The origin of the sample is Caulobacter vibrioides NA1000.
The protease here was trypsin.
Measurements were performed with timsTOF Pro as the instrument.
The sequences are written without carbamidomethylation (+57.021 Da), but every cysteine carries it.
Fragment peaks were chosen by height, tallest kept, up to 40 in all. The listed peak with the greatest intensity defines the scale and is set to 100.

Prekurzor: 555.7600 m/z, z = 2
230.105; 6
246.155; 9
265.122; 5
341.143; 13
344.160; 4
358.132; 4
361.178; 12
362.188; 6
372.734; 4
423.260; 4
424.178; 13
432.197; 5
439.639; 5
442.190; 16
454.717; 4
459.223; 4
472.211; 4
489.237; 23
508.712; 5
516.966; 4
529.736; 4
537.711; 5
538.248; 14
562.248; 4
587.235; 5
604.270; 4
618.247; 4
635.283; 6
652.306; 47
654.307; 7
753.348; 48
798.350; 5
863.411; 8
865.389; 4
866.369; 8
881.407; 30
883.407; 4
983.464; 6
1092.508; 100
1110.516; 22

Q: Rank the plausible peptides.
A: QTQTYQDAR - almost certain

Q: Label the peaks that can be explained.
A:
246.155: y2
361.178: y3
489.237: y4
652.306: y5
753.348: y6
881.407: y7
459.223: b4
344.160: y3-17
472.211: y4-17
635.283: y5-17
863.411: y7-18
432.197: y7-18(2+)
341.143: b3-17
442.190: b4-17
604.270: b5-18
1110.516: precursor

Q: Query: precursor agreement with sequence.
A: We calculate m/z 555.7624, so the error is -4.2 ppm.

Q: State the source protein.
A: Parvulin-like PPIase (CCNA_01971, A0A0H3C975), residues 391 to 399.

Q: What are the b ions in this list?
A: b4.